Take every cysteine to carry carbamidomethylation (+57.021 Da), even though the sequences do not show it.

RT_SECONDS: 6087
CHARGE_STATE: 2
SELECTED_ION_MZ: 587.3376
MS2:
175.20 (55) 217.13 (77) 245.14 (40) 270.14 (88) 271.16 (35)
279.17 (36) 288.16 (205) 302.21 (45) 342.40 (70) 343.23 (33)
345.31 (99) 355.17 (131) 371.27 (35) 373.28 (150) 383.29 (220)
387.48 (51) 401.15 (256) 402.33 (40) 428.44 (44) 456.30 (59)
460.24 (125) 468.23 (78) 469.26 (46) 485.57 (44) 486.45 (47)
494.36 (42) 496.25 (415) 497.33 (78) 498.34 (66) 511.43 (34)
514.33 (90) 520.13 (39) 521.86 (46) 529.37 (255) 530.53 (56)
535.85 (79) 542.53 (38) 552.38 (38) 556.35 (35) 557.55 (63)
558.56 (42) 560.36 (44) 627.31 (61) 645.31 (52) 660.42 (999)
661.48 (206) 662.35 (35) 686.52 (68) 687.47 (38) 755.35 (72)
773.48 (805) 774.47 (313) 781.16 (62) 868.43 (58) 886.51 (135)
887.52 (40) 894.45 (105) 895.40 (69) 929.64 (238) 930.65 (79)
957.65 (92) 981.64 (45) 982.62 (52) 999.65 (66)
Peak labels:
175.20 y1
217.13 b2
270.14 b3-H2O
288.16 b3 or y2
373.28 a4
383.29 y3-H2O or b4-H2O
401.15 b4
402.33 b4 13C
496.25 b5-H2O
497.33 b5-H2O 13C
511.43 y4-H2O
514.33 b5
529.37 y4
530.53 y4 13C
627.31 b6-H2O
645.31 b6
660.42 y5
661.48 y5 13C
773.48 y6
774.47 y6 13C
886.51 b8 or y7
957.65 y8
981.64 b9-H2O
982.62 b9-NH3
999.65 b9
Sequences that fit:
#1 ESALIMQLLR 99%
Formula: C51H92N14O15S
Error: +1.6 ppm
Explained intensity: 67%
Bond coverage: 5 of 9
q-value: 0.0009
Residues whose order the peaks leave open: E1-S2, A3-L4, Q7-L9

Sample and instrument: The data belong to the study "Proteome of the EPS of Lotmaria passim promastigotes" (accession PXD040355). Sample conditions: organism: Lotmaria passim; material: extracellular polymeric substances with extracellular vesicles from promastigotes; time: late-log phase; extract: 100,000 x g ultracentrifugation pellet, in-gel trypsin digest. Digestion: trypsin. These are CID spectra acquired on LTQ Orbitrap Velos. Fragments were measured at unit resolution, so match them within 0.5 m/z.